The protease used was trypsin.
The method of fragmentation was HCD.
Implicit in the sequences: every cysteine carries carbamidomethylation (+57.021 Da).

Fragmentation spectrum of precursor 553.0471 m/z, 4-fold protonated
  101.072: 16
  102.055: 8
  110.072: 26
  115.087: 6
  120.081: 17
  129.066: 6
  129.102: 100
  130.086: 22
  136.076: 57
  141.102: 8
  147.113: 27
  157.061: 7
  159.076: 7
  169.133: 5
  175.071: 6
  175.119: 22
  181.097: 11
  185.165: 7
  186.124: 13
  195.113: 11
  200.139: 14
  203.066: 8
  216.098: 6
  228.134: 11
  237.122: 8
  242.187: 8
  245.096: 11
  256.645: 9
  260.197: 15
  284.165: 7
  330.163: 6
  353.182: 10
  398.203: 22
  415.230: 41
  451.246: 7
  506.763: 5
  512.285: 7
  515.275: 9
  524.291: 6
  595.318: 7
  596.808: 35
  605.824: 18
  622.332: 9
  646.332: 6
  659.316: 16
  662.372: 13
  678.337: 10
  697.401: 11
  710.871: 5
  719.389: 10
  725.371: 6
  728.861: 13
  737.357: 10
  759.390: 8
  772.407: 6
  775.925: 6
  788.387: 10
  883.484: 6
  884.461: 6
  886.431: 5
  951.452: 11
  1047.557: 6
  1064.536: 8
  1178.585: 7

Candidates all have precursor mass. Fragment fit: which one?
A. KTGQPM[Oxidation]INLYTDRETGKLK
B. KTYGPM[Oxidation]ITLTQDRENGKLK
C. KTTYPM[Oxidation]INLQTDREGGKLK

A. Matched b and y ions by option: 14 for A, 2 for B and 2 for C.

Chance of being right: 99%
Explained peaks: 101.072 immonium Q; 102.055 immonium E; 129.102 y(1)-H2O; 130.086 y(1)-NH3; 136.076 immonium Y; 147.113 y(1); 242.187 y(2)-H2O; 256.645 b(5)++; 260.197 y(2); 330.163 b(6)++; 398.203 b(4)-NH3; 415.230 b(4); 512.285 b(5); 524.291 y(9)++; 595.318 b(6)-CH4SO; 605.824 y(10)++; 659.316 b(6); 662.372 y(11)++; 710.871 y(12)-NH3++; 719.389 y(12)++; 772.407 b(7); 775.925 y(13)++; 886.431 b(8)